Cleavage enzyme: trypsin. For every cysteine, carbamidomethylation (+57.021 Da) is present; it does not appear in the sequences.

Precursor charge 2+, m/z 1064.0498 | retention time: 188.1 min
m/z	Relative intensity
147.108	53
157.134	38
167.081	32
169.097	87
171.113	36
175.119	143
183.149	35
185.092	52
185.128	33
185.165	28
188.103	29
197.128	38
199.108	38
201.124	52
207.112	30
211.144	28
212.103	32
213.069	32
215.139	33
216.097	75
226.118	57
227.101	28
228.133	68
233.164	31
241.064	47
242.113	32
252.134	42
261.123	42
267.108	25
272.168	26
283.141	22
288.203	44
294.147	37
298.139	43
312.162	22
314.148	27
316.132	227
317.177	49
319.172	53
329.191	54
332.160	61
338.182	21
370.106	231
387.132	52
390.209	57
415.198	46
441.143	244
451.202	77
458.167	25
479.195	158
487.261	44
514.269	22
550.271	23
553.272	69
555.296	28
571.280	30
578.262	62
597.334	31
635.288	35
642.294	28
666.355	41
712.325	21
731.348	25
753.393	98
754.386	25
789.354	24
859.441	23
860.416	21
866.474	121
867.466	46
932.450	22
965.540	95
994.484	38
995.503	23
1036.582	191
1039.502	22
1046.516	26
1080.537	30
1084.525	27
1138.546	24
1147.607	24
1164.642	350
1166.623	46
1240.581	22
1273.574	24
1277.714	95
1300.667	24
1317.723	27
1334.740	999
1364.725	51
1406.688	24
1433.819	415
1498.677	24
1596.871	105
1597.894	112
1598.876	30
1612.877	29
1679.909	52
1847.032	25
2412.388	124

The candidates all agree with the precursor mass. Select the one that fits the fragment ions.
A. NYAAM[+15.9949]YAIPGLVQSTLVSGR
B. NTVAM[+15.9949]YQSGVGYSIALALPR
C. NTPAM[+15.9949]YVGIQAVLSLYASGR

Answer: C (NTPAM[+15.9949]YVGIQAVLSLYASGR). Ion types: b and y; matched: 2 for A, 3 for B and 15 for C.

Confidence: probable, 85%
Also possible: NTP[+15.9949]AMYVGIQAVLSLYASGR, unlikely, 15%
What each peak is, taking the likeliest candidate: 169.097 int(PA) | 171.113 int(GI) | 175.119 y1 | 188.103 a2 | 199.108 int(TP) | 201.124 int(LS) | 216.097 b2 | 316.132 int(PAM[+15.9949]) | 319.172 y3 | 390.209 y4 | 479.195 int(PAM[+15.9949]Y) | 553.272 y5 | 578.262 int(PAM[+15.9949]YV) | 635.288 int(PAM[+15.9949]YVG) | 666.355 y6 | 753.393 y7 | 866.474 y8 | 965.540 y9 | 1036.582 y10 | 1147.607 y11-17 | 1164.642 y11 | 1277.714 y12 | 1317.723 y13-17 | 1334.740 y13 | 1433.819 y14 | 1596.871 y15 | 1679.909 y16-64